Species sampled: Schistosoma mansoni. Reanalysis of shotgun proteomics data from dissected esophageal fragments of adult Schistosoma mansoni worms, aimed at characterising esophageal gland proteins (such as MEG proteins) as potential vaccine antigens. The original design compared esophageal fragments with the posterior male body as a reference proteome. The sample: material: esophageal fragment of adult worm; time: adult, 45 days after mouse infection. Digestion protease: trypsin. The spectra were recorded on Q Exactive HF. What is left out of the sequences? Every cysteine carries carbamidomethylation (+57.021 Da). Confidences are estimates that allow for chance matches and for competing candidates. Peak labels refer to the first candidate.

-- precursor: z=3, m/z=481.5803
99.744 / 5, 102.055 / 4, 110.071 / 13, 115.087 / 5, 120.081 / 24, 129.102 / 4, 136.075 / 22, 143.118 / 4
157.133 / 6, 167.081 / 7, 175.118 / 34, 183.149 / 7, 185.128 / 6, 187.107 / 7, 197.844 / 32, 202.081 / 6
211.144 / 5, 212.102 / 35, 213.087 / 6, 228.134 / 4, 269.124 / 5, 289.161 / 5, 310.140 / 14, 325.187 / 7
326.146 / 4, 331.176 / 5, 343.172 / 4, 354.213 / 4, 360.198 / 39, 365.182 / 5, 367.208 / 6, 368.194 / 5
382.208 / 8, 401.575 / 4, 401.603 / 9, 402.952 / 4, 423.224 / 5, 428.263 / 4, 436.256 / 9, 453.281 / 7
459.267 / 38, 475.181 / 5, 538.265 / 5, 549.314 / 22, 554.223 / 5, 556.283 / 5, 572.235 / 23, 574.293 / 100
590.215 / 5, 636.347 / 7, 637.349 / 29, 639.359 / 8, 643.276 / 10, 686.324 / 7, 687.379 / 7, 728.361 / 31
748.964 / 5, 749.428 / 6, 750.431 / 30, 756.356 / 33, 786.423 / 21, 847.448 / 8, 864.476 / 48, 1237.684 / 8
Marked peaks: 175.118 [y1 +R], 289.161 [y2 +N], 360.198 [y3 +A], 459.267 [y4 +V], 574.293 [y5 +D], 687.379 [y6 +L], 211.144 [b2 +LP], 423.224 [b4 +PD], 756.356 [b7 +FDA], 343.172 [y3-NH3], 556.283 [y5-H2O], 183.149 [a2], 728.361 [a7], 310.140 [internal PPD], 475.181 [internal PDFD], 572.235 [internal PPDFD], 643.276 [internal PPDFDA], 120.081 [F immonium]
Match: LPPDFDALDVANR
Certainty: 0.99
Mods: none
Elemental formula: C64H99N17O21
Precursor mass error: -0.7 ppm
Backbone bonds with an ion: 8 of 12
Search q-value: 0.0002
Protein: Putative 60s ribosomal protein L23a (G4V6P4)
Position in protein: 181-193
Measured neutral mass: 1441.719 Da
Order not shown by the fragments: L1-P2, P3-D4, F5-A7